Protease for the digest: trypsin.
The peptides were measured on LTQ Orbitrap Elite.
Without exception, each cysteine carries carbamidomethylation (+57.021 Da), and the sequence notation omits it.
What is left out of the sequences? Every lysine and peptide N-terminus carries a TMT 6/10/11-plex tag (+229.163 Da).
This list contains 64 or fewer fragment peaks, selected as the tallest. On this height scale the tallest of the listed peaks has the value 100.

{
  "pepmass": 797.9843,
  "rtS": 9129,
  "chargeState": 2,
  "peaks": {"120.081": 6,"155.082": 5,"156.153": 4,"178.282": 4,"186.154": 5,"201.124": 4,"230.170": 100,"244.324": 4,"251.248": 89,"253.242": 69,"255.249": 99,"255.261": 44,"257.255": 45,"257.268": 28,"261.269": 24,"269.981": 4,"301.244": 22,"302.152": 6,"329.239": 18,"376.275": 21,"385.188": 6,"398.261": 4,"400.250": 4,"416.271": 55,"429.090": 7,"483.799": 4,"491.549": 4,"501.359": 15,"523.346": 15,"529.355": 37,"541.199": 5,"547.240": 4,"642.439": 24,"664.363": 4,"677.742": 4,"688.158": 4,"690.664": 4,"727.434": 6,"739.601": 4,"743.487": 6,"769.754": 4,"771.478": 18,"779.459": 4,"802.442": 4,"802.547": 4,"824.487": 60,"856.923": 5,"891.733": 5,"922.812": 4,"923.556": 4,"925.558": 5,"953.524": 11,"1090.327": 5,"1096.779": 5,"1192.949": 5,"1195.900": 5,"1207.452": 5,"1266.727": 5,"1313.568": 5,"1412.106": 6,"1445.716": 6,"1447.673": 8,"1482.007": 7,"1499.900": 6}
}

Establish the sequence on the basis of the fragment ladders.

For precursor m/z 797.9843 and charge 2+: neutral mass 1593.954 Da.

y ladder as read from the C-terminus, with water plus a proton (19.018) as the base:
y1 376.275: +357.257 = K(+229.16)
y2 523.346: +147.071 = F
y4 727.434: +204.088 = a gap, perhaps F + G
y5 824.487: +97.053 = P
y6 953.524: +129.037 = E
y ion 1266.727: +313.203 = a gap (residues unknown)
Beyond the last y ion, up to the whole peptide (MH+): 328.23 = V with the terminal +229.16

b series, N-terminal end first, starting from the mass of a proton (1.007):
b1 329.239: +328.232 = V with the terminal +229.16
b2 416.271: +87.032 = S
b3 529.355: +113.084 = L/I
b4 642.439: +113.084 = L/I
b5 771.478: +129.039 = E
b7 925.558: +154.080 = a gap, perhaps G + P
The last b ion falls 651.39 short of MH+ minus water, which corresponds to a gap (residues unknown)

Across the two ladders, b 925.558 to the complement of y 727.434: 57.02 = G
Across the two ladders, b 925.558 to the complement of y 523.346: 147.06 = F

We match the spectrum to VSIIEPGFFK, calculated mass 1593.954 Da. The ladders do not distinguish L from I.

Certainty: 0.99
Peak identities: [(376.275, "y1"), (523.346, "y2"), (727.434, "y4"), (824.487, "y5"), (953.524, "y6"), (1266.727, "y9"), (329.239, "b1"), (416.271, "b2"), (529.355, "b3"), (642.439, "b4"), (771.478, "b5"), (925.558, "b7"), (398.261, "b2-H2O"), (301.244, "a1"), (501.359, "a3"), (743.487, "a5"), (302.152, "PGF internal"), (120.081, "immonium F"), (230.170, "cleaved tag")]